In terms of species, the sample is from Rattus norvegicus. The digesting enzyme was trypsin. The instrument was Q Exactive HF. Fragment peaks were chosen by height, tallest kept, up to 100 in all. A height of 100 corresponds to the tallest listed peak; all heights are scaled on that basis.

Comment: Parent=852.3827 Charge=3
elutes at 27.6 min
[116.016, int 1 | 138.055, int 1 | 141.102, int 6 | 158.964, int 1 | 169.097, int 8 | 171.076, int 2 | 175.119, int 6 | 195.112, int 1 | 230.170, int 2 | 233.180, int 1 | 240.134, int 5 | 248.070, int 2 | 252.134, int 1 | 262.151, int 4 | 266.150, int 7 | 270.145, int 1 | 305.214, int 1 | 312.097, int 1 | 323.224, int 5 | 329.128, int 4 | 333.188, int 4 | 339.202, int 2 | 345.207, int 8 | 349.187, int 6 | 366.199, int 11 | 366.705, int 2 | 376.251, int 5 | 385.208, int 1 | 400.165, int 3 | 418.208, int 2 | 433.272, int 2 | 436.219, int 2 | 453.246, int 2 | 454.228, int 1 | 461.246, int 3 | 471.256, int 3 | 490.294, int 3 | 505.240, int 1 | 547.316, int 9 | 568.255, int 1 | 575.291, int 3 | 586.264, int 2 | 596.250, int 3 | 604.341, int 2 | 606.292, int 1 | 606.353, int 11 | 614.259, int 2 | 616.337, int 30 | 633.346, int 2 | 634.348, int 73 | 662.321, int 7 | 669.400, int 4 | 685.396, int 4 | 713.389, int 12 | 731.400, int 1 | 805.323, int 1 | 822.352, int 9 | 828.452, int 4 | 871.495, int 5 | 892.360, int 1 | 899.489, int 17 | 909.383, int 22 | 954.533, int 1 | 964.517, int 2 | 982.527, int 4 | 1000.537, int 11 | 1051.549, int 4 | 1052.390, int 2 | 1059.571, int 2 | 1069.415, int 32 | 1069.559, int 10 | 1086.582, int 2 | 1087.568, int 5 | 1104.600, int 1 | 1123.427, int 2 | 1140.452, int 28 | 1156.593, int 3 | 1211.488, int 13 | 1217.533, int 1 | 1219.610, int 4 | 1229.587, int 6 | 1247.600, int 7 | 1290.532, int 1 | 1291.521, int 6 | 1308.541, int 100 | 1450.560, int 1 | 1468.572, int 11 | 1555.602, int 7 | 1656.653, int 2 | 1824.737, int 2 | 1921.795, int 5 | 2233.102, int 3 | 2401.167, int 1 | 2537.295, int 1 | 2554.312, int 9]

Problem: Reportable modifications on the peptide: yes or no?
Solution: Reportable modification: yes; a TMTpro tag on the N-terminus, carbamidomethylation on C11, carbamidomethylation on C15 and carbamidomethylation on C17.

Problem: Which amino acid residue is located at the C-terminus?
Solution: Arginine (R).

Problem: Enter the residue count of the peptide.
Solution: Residue count: 23.

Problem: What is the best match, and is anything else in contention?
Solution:
* (tmtpro)-AGGGSPPATSC(cam)PAAC(cam)SC(cam)SNQASR	99%

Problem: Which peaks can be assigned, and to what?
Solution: 141.102 is internal-PA-28 | 169.097 is internal-PA | 175.119 is y1 | 195.112 is internal-PP | 240.134 is internal-PAA | 248.070 is internal-SC(cam) | 252.134 is internal-PAT-18 | 262.151 is y2 | 266.150 is internal-PPA | 270.145 is internal-PAT | 305.214 is tag ion | 329.128 is internal-C(cam)PA | 333.188 is y3 | 376.251 is b1 | 400.165 is internal-C(cam)PAA | 433.272 is b2 | 454.228 is internal-PPATS | 461.246 is y4 | 490.294 is b3 | 547.316 is b4 | 575.291 is y5 | 606.353 is a5 | 614.259 is internal-PPATSC(cam) | 616.337 is b5-18 | 634.348 is b5 | 662.321 is y6 | 713.389 is b6-18 | 731.400 is b6 | 805.323 is y7-17 | 822.352 is y7 | 828.452 is b7 | 871.495 is a8 | 892.360 is y8-17 | 899.489 is b8 | 909.383 is y8 | 982.527 is b9-18 | 1000.537 is b9 | 1052.390 is y9-17 | 1059.571 is a10 | 1069.415 is y9 | 1069.559 is b10-18 | 1087.568 is b10 | 1123.427 is y10-17 | 1140.452 is y10 | 1211.488 is y11 | 1219.610 is a11 | 1229.587 is b11-18 | 1247.600 is b11 | 1290.532 is y12-18 | 1291.521 is y12-17 | 1308.541 is y12 | 1450.560 is y13-18 | 1468.572 is y13 | 1555.602 is y14 | 1656.653 is y15 | 1824.737 is y17 | 1921.795 is y18

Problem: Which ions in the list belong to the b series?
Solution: b1, b2, b3, b4, b5, b6, b7, b8, b9, b10 and b11.